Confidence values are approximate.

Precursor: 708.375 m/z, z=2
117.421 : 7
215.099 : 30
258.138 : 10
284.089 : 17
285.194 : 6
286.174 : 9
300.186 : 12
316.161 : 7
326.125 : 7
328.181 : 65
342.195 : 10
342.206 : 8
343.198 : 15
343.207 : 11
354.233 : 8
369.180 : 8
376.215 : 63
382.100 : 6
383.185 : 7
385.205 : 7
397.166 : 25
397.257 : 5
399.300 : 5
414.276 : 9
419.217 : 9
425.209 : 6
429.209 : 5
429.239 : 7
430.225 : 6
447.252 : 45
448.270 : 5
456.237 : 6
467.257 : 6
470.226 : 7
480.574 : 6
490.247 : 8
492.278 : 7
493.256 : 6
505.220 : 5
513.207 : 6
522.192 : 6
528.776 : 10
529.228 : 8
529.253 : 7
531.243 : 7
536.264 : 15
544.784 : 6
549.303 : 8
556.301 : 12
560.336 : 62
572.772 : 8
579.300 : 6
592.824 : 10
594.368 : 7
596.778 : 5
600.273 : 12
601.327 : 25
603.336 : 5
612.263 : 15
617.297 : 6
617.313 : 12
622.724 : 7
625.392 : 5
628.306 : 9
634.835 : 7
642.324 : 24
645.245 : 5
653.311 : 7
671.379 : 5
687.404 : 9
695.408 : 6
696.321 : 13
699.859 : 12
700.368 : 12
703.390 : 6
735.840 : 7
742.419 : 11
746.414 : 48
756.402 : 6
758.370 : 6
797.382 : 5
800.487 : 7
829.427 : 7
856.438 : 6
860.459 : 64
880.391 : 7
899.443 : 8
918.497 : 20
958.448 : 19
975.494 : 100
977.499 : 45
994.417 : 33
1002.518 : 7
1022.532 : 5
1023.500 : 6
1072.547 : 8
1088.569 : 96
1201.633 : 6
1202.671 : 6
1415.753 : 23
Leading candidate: DVIIDNWLATQK [very strong]
Calculated monoisotopic mass: 1414.7456 Da
Explained intensity: 52%
Backbone bonds with an ion: 8 of 11
Observed mass: 1414.735 Da
Order not shown by the fragments: D1-V2, T10-K12
Annotation:
* 975.49 = y8
* 1088.57 = y9
* 328.18 = b3
* 860.46 = y7
* 376.22 = y3
* 560.34 = y5
* 746.41 = y6
* 447.25 = y4
* 215.10 = b2
* 601.33 = y10^2
* 958.45 = y8-NH3
* 536.26 = y9-NH3^2
* 556.30 = b5
* 699.86 = precursor-NH3^2
* 300.19 = a3
* 258.14 = y2-NH3
* 592.82 = y10-NH3^2
* 286.17 = int(LAT)
* 653.31 = b6-NH3
* 429.24 = y4-H2O
* 430.23 = y4-NH3
* 544.78 = y9^2
* 1023.50 = b9-NH3
* 1201.63 = y10
* 1022.53 = b9-H2O

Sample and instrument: Proteins were subjected to digestion with trypsin.